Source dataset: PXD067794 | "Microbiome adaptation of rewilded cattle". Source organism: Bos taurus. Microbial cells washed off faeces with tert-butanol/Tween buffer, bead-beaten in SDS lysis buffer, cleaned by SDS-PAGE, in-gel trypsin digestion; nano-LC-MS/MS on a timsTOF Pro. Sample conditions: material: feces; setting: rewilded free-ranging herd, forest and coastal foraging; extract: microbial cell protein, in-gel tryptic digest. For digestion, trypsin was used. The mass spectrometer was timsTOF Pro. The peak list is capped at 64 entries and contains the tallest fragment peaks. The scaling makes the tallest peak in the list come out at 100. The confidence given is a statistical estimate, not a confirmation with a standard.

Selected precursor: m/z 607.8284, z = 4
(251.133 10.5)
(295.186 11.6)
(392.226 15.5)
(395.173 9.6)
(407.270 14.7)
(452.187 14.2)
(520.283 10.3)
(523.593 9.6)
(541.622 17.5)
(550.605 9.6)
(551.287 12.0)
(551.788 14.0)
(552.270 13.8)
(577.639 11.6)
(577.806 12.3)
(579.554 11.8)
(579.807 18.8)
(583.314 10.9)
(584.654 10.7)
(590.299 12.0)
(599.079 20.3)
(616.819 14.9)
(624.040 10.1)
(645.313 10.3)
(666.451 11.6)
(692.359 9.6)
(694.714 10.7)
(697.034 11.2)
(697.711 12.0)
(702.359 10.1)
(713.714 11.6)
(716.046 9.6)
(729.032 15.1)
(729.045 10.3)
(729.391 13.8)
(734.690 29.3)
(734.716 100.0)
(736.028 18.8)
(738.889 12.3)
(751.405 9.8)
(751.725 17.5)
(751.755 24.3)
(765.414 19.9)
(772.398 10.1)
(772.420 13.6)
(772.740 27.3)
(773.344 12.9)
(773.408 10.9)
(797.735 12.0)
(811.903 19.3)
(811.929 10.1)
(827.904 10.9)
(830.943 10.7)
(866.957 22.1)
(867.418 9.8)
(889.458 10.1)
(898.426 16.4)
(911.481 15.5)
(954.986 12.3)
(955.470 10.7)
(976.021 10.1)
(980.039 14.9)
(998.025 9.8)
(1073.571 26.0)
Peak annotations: 407.270 = y(3) +LFK; 811.929 = y(13)++; 541.622 = y(13)+++; 911.481 = y(15)++ +AK; 976.021 = y(16)++ +E; 734.716 = y(19)+++ +GGH; 551.287 = y(19)++++; 772.420 = b(14)++; 954.986 = b(17)++ +M[Oxidation]AF; 866.957 = y(14)-H2O++
Putative peptide: IIGGHEAKPHSRPYM[Oxidation]AFLLFK
Certainty: probable
Mods: oxidation on M15
Formula: C114H174N30O27S
Precursor error: -1.7 ppm
Explained intensity: 24%
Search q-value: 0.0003
Stretches of unproven order: G3-H5, A7-K8, P9-Y14, M15-F17, L19-K21